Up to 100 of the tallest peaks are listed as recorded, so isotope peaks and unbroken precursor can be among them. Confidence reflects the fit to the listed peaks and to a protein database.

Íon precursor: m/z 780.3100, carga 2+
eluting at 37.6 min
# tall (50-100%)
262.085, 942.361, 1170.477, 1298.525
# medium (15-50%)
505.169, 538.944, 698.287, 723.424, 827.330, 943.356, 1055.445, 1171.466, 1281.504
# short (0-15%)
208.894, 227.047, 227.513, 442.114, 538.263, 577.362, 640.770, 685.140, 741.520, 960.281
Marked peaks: y4 538.263; y5 +C[Carbamidomethyl] 698.287; y6 +E 827.330; y7 +D 942.361; y8 +I 1055.445; y9 +D 1170.477; y10 +Q 1298.525; b2 +TC[Carbamidomethyl] 262.085; b4 +QD 505.169; y10-17 1281.504; y10-18^2+ 640.770; y7 13C 943.356
Peptide: TC[Carbamidomethyl]QDIDEC[Carbamidomethyl]SFER
Reliability: 99%
Molecular formula: C61H94N18O26S2 | Share of listed intensity explained: 78% | Backbone bonds with an ion: 7 of 11 | Measured neutral mass: 1558.605 Da | Order not fixed by the main ion series: T1-C2, S9-R12

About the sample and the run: organism=Homo sapiens. The sample was digested using trypsin. Fragmentation mode: HCD.